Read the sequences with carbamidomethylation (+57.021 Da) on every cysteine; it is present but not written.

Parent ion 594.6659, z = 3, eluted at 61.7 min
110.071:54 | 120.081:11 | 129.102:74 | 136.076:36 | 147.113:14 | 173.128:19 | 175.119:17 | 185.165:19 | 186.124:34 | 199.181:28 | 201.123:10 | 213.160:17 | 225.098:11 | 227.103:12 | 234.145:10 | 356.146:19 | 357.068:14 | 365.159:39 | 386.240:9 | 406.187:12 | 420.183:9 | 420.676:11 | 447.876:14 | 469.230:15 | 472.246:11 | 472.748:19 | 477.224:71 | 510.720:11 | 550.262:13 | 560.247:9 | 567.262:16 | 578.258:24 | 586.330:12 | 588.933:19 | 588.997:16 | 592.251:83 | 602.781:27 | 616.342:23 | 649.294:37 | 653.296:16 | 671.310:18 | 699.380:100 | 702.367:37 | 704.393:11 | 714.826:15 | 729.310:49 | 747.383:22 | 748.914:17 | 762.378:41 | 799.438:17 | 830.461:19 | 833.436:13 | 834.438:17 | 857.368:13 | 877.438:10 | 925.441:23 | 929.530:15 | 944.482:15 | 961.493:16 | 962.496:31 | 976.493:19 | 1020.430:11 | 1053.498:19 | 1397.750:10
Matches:
- K(prop)TVPEELVKPEELSK (confidence 90%)
Modified residues: propionylation on K1
Elemental formula: C80H136N18O27
Precursor mass error: -3.6 ppm
Matched intensity: 23%
Cleavages seen: 9 of 14
Measured neutral mass: 1780.976 Da
Termini: one end was not made by the enzyme
Stretches of unproven order: P4-E5, E6-L7, P10-L13
Fragment matches:
110.071:54 [unknown] | 120.081:11 [unknown] | 129.102:74 [y1-H2O] | 136.076:36 [unknown] | 147.113:14 [y1] | 173.128:19 [unknown] | 175.119:17 [unknown] | 185.165:19 [unknown] | 186.124:34 [unknown] | 199.181:28 [unknown] | 201.123:10 [unknown] | 213.160:17 [unknown] | 225.098:11 [unknown] | 227.103:12 [unknown] | 234.145:10 [y2] | 356.146:19 [unknown] | 357.068:14 [unknown] | 365.159:39 [unknown] | 386.240:9 [unknown] | 406.187:12 [unknown] | 420.183:9 [unknown] | 420.676:11 [unknown] | 447.876:14 [unknown] | 469.230:15 [unknown] | 472.246:11 [unknown] | 472.748:19 [unknown] | 477.224:71 [unknown] | 510.720:11 [unknown] | 550.262:13 [unknown] | 560.247:9 [unknown] | 567.262:16 [unknown] | 578.258:24 [unknown] | 586.330:12 [y10 2+] | 588.933:19 [unknown] | 588.997:16 [precursor-NH3 3+] | 592.251:83 [unknown] | 602.781:27 [unknown] | 616.342:23 [unknown] | 649.294:37 [unknown] | 653.296:16 [unknown] | 671.310:18 [unknown] | 699.380:100 [y12 2+] | 702.367:37 [y6] | 704.393:11 [unknown] | 714.826:15 [unknown] | 729.310:49 [unknown] | 747.383:22 [unknown] | 748.914:17 [y13 2+] | 762.378:41 [unknown] | 799.438:17 [y14 2+] | 830.461:19 [y7] | 833.436:13 [unknown] | 834.438:17 [unknown] | 857.368:13 [unknown] | 877.438:10 [unknown] | 925.441:23 [unknown] | 929.530:15 [y8] | 944.482:15 [unknown] | 961.493:16 [unknown] | 962.496:31 [unknown] | 976.493:19 [unknown] | 1020.430:11 [unknown] | 1053.498:19 [unknown] | 1397.750:10 [y12]

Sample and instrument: Species in the dataset: Escherichia coli and Homo sapiens. Conditions of this sample: strain: A549; material: cells; treatment: 4% formaldehyde fixation; dose: 1 mM labeling reagent; time: 30 min labeling; medium: Ham's F-12K with 10% FBS. Protease: trypsin. Fragment spectra were generated by HCD and measured on Orbitrap Eclipse.